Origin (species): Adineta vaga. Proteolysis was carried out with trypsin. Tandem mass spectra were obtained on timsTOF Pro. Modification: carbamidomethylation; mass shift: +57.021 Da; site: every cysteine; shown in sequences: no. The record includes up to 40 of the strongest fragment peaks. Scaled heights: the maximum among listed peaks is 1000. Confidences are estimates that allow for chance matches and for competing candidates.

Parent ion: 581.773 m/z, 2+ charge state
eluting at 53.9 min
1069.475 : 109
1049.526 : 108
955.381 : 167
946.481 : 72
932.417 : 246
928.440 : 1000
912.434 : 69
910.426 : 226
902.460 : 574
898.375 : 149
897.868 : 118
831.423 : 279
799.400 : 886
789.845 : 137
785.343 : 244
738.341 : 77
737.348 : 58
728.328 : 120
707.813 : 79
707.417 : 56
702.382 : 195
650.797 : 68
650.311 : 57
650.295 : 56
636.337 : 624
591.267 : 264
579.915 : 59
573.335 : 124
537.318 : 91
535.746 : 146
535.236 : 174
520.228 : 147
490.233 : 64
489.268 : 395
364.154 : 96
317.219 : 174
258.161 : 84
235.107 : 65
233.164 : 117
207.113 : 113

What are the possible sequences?
1) SFEYFGDGLK (99%)

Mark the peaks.
207.113 a2 | 235.107 b2 | 317.219 y3 | 364.154 b3 | 489.268 y5 | 636.337 y6 | 799.400 y7 | 910.426 y8-H2O | 928.440 y8
Looks chimeric with: VWMDGCYDMVHFGHANACR/4 at m/z 582.24, with 520.228 y4 | 591.267 y5 | 728.328 y6 | 785.343 y7 | 932.417 y8 | 1069.475 y9